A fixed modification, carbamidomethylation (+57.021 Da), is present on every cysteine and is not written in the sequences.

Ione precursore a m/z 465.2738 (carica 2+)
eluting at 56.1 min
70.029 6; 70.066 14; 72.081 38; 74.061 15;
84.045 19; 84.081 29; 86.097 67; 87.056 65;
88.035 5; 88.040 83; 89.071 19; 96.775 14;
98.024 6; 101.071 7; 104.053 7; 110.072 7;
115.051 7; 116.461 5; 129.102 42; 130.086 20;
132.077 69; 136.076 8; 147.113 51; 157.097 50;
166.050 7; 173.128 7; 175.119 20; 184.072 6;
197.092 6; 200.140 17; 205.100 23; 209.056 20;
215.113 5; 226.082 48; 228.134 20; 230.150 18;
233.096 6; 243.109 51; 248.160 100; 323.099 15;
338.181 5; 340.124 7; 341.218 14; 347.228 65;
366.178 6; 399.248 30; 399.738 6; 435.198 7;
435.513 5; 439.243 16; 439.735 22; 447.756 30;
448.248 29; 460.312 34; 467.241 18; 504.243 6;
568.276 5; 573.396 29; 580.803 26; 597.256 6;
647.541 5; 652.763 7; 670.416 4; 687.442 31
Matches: {"NQNLLVTK": "near certain, 99%"}
Modifications: none; Elemental formula: C40H72N12O13; Theoretical neutral mass: 928.5342 Da; Share of listed intensity explained: 58%; Bond coverage: 6 of 7; From protein: Ribonucleoside-diphosphate reductase 1 subunit alpha (nrdA, P00452); Position in protein: 2-9; Precursor neutral mass: 928.533 Da; Order taken from the database: N1-Q2
Peaks accounted for:
248.160  y2
86.097  Imm-L/I
347.228  y3
87.056  a1
147.113  y1
243.109  b2
226.082  b2-NH3
129.102  y1-H2O
72.081  Imm-V
460.312  y4
687.442  y6
399.248  y7-H2O++
84.081  Imm-K-NH3
573.396  y5
228.134  NL internal
130.086  y1-NH3
84.045  Imm-Q-NH3
230.150  y2-H2O
200.140  NL-CO internal
74.061  Imm-T
341.218  NLL internal
101.071  Imm-Q
340.124  b3-NH3
399.738  y7-NH3++
215.113  a2
670.416  y6-NH3

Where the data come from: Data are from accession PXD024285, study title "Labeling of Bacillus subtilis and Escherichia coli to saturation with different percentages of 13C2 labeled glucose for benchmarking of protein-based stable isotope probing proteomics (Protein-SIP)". The study's record names Escherichia coli and Bacillus subtilis subsp. subtilis 6051-HGW. Experimental condition: strain: K12; material: cells; medium: M9 minimal medium with glucose; treatment: glucose-2-13C labeling; dose: 0% 13C2 glucose (natural abundance). Digestion was done with trypsin. Recorded with HCD fragmentation (instrument: Q Exactive Plus).